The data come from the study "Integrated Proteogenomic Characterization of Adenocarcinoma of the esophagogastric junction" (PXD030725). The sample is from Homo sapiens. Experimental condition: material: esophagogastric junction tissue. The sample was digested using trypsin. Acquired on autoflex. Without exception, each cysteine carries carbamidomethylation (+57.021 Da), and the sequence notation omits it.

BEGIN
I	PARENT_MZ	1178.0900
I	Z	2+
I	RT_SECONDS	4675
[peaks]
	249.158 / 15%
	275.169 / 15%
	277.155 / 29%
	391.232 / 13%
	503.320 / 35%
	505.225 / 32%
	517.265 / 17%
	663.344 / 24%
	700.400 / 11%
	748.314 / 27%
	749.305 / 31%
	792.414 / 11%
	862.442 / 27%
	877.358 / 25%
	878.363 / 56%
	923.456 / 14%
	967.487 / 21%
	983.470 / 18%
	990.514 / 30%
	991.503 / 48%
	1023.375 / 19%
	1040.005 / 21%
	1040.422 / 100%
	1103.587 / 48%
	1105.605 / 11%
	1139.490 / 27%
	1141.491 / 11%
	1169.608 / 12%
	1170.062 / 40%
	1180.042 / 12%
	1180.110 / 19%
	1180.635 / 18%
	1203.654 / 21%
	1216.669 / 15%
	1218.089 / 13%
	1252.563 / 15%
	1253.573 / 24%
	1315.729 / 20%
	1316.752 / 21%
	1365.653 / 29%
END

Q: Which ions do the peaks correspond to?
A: y2 +QK = 275.17, y4 +DD = 505.23, y6 +NE = 748.31, y7 +E = 877.36, y8 +Y = 1040.42, y9 +V = 1139.49, y10 +L = 1252.56, y11 +L = 1365.65, y16 2+ = 983.47, y17 2+ +L = 1040.01, b2 +YL = 277.16, b4 +LL = 503.32, b5 +C = 663.34, b7 +QA = 862.44, b8 +Q = 990.51, b9 +L = 1103.59, b10 +L = 1216.67, b11 +V = 1315.73, y8-NH3 = 1023.38, a2 = 249.16

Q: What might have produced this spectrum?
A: YLLLCQAQLLVYENEDDQK
Conf.: 0.99
Other possibilities: none